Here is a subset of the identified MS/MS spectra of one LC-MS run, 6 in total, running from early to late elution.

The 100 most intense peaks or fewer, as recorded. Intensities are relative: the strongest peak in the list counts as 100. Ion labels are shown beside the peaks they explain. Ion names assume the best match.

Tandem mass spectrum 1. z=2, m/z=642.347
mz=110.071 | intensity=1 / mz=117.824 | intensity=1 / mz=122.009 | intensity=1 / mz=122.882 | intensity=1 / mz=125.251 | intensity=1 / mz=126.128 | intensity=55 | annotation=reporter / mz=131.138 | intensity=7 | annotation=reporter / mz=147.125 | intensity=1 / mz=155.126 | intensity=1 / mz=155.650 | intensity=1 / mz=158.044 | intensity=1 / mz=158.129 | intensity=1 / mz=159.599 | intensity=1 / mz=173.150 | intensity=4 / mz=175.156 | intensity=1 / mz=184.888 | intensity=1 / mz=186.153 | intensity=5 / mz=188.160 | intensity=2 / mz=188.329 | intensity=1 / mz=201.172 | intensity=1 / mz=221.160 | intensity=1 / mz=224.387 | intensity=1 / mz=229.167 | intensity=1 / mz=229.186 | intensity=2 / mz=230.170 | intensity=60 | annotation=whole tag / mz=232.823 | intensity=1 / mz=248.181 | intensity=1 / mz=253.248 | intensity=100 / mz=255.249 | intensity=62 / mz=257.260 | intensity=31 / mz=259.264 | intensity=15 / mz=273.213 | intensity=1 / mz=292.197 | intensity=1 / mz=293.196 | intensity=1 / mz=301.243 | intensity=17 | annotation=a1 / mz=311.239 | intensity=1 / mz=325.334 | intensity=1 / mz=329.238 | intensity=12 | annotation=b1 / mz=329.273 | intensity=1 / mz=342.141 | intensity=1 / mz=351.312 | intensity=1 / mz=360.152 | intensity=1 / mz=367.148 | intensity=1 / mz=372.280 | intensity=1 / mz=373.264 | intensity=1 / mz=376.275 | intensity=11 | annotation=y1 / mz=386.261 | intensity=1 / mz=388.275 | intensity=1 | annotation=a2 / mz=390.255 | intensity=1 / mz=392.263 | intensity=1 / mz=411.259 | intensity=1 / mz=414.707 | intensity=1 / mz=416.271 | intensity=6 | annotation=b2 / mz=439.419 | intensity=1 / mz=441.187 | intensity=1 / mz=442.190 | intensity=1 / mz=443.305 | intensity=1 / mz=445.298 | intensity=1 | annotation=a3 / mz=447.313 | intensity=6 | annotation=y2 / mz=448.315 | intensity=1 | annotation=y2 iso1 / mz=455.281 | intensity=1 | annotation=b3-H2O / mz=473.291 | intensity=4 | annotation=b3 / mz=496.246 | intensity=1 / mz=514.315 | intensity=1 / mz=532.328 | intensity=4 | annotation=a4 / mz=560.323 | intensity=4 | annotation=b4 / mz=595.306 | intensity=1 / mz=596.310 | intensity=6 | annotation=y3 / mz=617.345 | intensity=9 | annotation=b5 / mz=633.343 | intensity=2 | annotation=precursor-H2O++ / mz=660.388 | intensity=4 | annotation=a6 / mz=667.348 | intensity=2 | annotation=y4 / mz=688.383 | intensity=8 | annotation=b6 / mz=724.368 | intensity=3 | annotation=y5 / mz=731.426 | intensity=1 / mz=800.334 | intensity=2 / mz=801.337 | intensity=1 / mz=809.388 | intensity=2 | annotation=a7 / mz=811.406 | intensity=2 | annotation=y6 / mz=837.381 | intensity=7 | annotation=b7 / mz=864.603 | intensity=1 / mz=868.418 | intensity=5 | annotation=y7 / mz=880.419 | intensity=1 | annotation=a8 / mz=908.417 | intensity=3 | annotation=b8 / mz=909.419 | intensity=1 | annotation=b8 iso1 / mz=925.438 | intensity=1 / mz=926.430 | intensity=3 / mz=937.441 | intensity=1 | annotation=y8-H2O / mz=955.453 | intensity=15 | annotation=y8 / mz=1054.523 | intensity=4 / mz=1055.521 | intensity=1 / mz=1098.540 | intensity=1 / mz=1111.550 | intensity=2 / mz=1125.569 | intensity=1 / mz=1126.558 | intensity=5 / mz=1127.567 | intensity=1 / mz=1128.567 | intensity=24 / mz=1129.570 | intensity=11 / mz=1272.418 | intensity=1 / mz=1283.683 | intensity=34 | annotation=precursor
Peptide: [+229.1629]-VSGSGAC[+45.9877]AK[+229.1629] [high]

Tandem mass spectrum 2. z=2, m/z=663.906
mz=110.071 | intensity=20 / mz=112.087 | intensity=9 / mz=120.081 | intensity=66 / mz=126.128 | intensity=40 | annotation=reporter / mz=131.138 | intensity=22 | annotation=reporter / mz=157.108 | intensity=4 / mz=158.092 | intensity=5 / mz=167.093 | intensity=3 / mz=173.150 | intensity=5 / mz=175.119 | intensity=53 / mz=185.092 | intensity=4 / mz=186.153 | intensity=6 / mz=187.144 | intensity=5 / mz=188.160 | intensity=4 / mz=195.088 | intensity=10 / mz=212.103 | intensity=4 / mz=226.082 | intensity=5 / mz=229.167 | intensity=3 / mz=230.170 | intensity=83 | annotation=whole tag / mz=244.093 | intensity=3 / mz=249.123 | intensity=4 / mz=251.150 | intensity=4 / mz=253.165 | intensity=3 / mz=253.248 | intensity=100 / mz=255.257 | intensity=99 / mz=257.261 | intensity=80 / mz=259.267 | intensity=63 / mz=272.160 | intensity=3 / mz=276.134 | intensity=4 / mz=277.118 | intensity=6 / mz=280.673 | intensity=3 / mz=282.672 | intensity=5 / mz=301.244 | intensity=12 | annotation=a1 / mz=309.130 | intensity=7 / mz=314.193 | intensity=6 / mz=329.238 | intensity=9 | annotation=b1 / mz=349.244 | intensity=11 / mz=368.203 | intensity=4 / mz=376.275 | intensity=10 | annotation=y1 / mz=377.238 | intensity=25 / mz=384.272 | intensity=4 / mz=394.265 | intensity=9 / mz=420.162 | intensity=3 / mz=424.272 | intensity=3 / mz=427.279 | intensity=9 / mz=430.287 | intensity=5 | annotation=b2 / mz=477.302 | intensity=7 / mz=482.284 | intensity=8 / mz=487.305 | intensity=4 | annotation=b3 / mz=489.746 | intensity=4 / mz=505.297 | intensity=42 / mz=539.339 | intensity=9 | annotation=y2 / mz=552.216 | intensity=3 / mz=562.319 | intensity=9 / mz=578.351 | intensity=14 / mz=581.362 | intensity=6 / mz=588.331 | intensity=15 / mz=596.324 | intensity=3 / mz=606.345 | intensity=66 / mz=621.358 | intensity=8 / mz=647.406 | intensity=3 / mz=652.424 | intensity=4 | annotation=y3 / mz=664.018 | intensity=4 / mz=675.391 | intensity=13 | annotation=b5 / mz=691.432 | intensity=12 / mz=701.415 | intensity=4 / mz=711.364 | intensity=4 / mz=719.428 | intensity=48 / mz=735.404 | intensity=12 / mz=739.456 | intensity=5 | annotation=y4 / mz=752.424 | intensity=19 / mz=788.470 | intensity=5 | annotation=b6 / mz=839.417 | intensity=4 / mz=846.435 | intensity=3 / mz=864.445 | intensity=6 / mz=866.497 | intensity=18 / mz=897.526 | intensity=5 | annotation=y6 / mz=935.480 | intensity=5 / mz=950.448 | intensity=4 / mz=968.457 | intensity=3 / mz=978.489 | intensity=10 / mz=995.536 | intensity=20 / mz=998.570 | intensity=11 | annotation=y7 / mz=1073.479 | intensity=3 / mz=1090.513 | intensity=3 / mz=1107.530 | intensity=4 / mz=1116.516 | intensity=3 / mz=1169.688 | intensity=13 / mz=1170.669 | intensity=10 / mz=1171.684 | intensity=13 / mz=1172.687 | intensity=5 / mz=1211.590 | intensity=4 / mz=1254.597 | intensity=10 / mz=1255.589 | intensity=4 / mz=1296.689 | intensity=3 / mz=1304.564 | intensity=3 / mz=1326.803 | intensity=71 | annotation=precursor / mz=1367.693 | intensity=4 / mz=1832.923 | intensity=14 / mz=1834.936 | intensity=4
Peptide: [TMT6plex]-VTGTSLYK[TMT6plex] [high]
PTMs: a TMT 6/10/11-plex tag on the N-terminus and a TMT 6/10/11-plex tag on K8
Molecular formula: C55[13C]8H105N11[15N]2O17
Matched intensity: 21%
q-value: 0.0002
Protein: Subtilisin-like protease SBT1.3 (KIW84_065493, A0A9D5AAG4)
Residues whose order the peaks leave open: none

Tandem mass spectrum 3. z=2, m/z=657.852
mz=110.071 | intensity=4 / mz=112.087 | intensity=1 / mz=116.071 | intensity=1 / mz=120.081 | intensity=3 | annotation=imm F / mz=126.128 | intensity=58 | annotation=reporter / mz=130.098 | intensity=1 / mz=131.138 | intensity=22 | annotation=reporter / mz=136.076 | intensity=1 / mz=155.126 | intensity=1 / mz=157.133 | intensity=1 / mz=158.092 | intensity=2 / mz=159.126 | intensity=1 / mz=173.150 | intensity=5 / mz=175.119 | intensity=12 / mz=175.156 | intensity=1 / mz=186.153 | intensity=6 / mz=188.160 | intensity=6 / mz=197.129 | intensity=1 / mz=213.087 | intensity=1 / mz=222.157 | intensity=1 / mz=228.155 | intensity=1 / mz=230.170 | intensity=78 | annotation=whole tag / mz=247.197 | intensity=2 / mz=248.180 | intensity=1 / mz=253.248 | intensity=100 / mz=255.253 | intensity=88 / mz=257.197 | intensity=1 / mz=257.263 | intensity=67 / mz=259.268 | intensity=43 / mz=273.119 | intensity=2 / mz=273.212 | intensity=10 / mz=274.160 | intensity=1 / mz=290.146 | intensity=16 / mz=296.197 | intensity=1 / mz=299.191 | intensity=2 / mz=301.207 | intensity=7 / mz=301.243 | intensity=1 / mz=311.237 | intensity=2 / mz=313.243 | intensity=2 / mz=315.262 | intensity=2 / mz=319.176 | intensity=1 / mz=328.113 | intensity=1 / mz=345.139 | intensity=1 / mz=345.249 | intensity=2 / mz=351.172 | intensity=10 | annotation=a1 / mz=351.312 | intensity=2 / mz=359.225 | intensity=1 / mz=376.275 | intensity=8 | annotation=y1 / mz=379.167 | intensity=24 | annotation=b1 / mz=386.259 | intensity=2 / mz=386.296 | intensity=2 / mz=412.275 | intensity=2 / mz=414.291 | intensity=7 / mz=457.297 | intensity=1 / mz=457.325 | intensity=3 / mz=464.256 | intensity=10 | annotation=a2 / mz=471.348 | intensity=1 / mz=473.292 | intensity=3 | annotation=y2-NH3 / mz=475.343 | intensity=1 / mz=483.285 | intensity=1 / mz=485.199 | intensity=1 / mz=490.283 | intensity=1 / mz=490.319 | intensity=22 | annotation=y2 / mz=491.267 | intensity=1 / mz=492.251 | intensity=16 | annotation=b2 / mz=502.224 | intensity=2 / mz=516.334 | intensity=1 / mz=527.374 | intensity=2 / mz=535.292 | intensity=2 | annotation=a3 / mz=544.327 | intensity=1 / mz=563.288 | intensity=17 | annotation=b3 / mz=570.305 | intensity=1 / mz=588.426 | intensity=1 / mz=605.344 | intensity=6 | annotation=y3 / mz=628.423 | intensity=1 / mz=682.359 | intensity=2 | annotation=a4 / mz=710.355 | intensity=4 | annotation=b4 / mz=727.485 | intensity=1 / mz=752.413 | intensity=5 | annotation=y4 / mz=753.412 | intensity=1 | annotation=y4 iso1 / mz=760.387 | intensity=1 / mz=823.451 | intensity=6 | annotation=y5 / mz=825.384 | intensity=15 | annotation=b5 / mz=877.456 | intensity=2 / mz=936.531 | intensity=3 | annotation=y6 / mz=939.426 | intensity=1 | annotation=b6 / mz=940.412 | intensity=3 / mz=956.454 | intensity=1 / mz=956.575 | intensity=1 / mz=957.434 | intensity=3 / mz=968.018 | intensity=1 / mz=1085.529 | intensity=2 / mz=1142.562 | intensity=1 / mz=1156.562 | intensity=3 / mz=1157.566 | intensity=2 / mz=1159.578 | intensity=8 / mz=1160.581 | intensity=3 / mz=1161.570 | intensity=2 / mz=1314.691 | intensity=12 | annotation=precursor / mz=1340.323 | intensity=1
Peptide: [+229.1629]-C[+45.9877]LAFDNK[+229.1629] [high]
Protein: Ribulose bisphosphate carboxylase small subunit (KIW84_040443, A0A9D4X7I8)

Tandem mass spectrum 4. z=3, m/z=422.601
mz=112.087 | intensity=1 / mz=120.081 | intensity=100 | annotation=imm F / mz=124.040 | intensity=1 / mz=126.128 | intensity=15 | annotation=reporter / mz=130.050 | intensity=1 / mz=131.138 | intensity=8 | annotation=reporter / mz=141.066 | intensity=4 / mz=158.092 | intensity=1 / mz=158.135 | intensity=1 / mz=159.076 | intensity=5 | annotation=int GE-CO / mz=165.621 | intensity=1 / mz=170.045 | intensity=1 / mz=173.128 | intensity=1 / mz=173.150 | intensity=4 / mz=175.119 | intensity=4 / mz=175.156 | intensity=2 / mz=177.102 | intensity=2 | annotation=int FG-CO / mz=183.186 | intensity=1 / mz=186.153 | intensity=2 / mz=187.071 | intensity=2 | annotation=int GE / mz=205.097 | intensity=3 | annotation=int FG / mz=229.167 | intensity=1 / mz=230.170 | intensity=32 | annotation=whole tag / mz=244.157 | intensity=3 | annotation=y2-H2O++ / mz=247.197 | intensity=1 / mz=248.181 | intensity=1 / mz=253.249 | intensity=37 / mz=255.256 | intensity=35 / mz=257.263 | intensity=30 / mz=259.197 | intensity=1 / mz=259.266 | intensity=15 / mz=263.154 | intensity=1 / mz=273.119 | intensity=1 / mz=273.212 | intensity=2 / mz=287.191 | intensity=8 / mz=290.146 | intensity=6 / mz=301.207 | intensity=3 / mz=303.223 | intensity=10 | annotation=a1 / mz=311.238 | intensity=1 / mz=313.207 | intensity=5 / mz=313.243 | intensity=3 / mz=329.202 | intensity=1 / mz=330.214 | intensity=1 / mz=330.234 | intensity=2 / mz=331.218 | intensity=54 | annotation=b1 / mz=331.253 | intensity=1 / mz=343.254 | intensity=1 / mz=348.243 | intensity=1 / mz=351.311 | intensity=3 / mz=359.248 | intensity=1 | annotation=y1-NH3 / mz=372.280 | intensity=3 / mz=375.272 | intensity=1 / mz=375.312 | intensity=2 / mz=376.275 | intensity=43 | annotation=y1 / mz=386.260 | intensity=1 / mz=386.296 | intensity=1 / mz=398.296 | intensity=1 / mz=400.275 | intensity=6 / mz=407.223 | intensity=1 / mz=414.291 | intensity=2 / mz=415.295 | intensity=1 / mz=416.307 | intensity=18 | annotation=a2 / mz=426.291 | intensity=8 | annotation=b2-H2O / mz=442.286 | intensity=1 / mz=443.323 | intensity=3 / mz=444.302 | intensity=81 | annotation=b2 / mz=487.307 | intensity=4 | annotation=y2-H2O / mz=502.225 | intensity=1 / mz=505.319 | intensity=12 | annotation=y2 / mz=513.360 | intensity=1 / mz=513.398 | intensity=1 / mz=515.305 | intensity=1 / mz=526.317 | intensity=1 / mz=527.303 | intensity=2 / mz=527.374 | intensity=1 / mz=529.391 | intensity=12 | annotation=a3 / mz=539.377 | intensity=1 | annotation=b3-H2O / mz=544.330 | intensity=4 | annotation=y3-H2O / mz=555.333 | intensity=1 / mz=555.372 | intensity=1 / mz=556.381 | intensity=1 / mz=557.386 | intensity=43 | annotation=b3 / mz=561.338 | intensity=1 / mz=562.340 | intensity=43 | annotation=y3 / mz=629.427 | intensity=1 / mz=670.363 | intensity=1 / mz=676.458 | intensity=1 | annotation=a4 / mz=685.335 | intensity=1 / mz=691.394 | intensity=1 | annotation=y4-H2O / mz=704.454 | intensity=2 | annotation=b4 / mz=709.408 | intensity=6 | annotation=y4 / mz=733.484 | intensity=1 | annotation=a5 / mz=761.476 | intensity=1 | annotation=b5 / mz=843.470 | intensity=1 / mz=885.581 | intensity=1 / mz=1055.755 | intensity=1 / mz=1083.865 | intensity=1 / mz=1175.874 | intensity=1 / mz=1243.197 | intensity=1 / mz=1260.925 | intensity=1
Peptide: [TMT6plex]-TLLFGEK[TMT6plex] [very high]
PTMs: a TMT 6/10/11-plex tag on the N-terminus and a TMT 6/10/11-plex tag on K7
Molecular formula: C54[13C]8H102N10[15N]2O15
Matched intensity: 71%
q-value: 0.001
Protein: Glyceraldehyde-3-phosphate dehydrogenase (KIW84_052836, A0A9D4WR48)
Residues whose order the peaks leave open: none

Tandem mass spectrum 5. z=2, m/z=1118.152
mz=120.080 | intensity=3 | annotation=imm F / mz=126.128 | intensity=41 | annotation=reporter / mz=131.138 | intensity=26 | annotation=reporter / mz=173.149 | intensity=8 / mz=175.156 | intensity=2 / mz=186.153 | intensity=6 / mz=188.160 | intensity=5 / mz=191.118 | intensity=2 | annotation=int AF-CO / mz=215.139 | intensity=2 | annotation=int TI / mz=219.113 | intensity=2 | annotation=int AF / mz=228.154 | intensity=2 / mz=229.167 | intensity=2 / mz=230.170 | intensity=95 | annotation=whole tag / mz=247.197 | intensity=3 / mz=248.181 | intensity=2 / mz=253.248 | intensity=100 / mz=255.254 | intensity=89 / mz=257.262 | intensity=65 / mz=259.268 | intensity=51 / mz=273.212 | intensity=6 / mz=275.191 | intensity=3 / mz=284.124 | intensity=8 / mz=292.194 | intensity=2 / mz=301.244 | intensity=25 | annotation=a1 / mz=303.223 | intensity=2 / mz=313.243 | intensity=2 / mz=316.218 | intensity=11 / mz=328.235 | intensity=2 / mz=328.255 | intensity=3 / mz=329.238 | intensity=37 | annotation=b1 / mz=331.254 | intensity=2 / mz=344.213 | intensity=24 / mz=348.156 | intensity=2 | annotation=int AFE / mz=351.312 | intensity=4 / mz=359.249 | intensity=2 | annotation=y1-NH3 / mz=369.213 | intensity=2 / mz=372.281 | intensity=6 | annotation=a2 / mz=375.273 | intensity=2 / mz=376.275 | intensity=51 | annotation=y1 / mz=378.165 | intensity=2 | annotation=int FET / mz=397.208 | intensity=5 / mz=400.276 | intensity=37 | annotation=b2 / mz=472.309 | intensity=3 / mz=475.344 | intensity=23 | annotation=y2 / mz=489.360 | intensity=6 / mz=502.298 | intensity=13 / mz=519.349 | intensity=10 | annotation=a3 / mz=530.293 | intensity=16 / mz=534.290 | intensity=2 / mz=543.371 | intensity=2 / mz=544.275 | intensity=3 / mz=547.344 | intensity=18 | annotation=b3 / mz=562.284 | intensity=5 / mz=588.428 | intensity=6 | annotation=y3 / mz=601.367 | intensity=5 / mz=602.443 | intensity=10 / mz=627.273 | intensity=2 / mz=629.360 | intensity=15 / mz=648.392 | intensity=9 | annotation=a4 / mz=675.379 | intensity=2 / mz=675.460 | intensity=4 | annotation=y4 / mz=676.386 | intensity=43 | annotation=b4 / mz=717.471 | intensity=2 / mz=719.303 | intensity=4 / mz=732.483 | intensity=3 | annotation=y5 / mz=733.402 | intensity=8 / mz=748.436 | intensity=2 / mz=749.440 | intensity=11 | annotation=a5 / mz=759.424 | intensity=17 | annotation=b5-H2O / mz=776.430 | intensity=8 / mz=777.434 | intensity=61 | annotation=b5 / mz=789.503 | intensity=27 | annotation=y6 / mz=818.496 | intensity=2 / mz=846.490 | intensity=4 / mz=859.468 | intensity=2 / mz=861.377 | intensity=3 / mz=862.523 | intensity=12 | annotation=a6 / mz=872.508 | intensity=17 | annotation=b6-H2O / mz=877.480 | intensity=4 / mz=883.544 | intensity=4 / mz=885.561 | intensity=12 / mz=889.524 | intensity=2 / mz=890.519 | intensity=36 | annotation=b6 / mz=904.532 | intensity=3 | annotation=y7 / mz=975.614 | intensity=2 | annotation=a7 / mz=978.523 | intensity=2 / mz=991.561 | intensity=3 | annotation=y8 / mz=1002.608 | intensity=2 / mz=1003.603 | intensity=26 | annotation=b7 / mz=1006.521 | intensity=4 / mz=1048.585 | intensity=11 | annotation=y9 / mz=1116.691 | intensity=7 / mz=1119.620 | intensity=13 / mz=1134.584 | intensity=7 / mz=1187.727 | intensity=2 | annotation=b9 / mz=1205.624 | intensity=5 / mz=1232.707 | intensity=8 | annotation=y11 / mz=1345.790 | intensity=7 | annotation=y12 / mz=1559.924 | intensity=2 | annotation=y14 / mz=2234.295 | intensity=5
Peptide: [TMT6plex]-VAFETIILAGSDGGSIVK[TMT6plex] [very high]
PTMs: a TMT 6/10/11-plex tag on the N-terminus and a TMT 6/10/11-plex tag on K18
Molecular formula: C96[13C]8H173N21[15N]2O30
Matched intensity: 54%
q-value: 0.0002
Residues whose order the peaks leave open: L8-A9

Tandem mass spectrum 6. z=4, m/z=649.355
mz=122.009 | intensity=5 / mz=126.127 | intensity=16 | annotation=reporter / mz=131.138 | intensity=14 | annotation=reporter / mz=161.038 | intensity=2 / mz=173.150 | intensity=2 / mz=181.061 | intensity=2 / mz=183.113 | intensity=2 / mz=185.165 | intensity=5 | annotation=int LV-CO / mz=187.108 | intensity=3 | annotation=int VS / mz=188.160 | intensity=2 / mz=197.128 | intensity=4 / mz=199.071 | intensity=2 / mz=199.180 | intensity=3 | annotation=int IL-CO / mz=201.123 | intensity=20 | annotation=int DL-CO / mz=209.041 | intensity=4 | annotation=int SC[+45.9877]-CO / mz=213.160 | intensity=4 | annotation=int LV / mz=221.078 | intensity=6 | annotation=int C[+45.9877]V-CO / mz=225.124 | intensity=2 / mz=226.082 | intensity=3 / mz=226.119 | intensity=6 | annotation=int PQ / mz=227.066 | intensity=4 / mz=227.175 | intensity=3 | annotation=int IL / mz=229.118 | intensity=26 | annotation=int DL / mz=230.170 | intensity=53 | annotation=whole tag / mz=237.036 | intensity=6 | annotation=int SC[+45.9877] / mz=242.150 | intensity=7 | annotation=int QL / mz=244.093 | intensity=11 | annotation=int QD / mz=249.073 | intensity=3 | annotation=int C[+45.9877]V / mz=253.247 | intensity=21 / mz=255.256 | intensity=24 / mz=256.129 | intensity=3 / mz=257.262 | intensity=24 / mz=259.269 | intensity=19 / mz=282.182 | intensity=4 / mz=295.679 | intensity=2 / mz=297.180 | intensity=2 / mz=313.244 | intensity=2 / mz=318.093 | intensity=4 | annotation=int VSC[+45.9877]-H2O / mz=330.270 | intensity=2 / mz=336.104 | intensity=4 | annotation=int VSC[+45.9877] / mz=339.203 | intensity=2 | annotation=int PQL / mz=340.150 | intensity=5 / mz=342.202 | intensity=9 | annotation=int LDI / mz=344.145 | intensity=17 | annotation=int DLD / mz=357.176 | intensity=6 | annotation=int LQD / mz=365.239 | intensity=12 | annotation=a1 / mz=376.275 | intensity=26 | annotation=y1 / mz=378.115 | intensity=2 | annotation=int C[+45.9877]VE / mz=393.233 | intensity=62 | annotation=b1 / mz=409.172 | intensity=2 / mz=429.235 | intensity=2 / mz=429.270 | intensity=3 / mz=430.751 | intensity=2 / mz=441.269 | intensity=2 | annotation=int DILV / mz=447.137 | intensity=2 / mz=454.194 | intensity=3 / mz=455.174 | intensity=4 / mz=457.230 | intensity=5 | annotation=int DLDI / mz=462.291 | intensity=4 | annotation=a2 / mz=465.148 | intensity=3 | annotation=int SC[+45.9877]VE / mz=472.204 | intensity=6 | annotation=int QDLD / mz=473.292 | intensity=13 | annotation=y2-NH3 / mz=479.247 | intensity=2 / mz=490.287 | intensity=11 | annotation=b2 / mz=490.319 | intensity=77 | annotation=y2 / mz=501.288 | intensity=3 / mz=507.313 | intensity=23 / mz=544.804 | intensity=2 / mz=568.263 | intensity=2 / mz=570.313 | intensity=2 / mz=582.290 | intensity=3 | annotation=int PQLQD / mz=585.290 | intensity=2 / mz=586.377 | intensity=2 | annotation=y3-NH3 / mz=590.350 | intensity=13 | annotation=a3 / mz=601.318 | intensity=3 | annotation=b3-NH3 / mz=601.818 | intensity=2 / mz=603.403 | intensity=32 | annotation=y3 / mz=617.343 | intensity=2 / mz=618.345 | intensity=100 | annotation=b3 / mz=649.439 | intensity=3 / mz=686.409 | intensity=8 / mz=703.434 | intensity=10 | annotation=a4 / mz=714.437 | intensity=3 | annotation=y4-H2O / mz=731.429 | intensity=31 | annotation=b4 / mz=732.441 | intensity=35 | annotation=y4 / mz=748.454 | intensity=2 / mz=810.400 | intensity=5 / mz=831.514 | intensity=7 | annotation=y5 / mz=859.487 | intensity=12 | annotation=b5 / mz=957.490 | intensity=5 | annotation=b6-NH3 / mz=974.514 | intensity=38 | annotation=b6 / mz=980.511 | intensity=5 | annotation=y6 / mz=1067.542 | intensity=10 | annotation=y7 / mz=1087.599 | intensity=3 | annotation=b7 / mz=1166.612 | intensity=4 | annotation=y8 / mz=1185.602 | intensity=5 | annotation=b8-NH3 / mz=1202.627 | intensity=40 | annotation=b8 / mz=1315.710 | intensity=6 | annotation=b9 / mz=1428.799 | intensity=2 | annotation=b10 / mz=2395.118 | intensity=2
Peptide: [+229.1629]-YPQLQDLDILVSC[+45.9877]VEINK[+229.1629] [high]

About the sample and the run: The sample derives from Lathyrus oleraceus subsp. oleraceus. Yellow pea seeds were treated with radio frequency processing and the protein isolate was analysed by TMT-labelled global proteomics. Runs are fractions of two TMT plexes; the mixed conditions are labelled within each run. Recorded for this sample: material: seed protein isolate. Digest: trypsin. For these measurements the instrument was Q Exactive.